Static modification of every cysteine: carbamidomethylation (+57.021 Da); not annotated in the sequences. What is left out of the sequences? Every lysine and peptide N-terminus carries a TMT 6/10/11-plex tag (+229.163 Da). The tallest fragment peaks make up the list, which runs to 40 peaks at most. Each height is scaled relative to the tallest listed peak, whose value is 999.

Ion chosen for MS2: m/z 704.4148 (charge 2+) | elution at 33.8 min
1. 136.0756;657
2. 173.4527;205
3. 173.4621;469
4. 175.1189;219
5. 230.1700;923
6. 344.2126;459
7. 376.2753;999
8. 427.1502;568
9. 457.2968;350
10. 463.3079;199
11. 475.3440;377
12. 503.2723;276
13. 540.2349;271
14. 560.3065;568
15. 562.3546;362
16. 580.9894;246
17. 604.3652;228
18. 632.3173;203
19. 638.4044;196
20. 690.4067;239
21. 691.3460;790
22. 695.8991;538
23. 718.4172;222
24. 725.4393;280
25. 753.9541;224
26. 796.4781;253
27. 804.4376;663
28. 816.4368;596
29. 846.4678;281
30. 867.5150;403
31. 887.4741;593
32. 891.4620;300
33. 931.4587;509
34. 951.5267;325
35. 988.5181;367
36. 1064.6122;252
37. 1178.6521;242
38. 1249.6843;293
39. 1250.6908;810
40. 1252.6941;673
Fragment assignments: 376.2753 (y1+ +K), 562.3546 (y2+ +W), 690.4067 (y3+ +Q), 951.5267 (y5+ +FN), 1064.6122 (y6+ +L), 344.2126 (b1+ +N), 457.2968 (b2+ +L), 604.3652 (b3+ +F), 846.4678 (b5+ +NQ), 695.8991 (parent-NH3++), 230.1700 (cleaved tag)
Suggested sequence: NLFNQWK
Assignment confidence: 0.99
Modified residues: only the fixed ones; Elemental formula: C61[13C]8H104N14[15N]2O15; Calculated mass: 1406.8076 Da; Precursor mass error: +5.3 ppm; Intensity explained: 30%; Bonds covered: 6 of 6; Protein match: A-kinase anchor protein 4 (AKAP4, Q5JQC9); Neutral mass: 1406.815 Da

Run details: The sample originates from Homo sapiens. The sample: material: sperm from semen; clinical group: normal. Proteins were cut into peptides with trypsin. The peptide ions were fragmented by HCD; the mass spectrometer was Orbitrap Fusion.